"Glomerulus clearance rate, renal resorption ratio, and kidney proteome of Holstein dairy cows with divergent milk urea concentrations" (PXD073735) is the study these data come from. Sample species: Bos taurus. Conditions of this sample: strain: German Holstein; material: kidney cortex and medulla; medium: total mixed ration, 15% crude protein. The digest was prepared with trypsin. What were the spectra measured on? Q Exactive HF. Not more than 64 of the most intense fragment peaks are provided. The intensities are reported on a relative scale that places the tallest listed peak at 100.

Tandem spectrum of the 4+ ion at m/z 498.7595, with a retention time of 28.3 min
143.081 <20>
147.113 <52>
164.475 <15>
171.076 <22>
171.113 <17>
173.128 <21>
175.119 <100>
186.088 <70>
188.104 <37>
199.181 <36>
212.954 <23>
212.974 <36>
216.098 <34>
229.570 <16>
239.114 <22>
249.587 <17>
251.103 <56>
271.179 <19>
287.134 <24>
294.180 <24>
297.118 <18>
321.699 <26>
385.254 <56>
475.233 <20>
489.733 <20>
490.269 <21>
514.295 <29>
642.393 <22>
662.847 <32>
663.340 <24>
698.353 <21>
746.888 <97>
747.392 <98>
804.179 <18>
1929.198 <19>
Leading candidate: NTGQVPAHDDTTIKEPIR
Estimated confidence: 90%
PTMs: none
Chemical formula: C84H138N26O30
Calculated mass: 1991.0072 Da
Mass error: +0.8 ppm
Share of listed intensity explained: 50%
Cleavages seen: 8 of 17
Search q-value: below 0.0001
From protein: KN motif and ankyrin repeat domain-containing protein 2 (KANK2, Q1LZH7)
Species: Bos taurus
Ions assigned:
| m/z | ion |
|---|---|
| 175.119 | y1 |
| 385.254 | y3 |
| 514.295 | y4 |
| 642.393 | y5 |
| 321.699 | y5(2+) |
| 662.847 | y11(2+) |
| 698.353 | y12(2+) |
| 746.888 | y13(2+) |
| 216.098 | b2 |
| 271.179 | y2-NH3 |
| 188.104 | a2 |
| 287.134 | TGQ internal |
| 747.392 | y13(2+) isotope |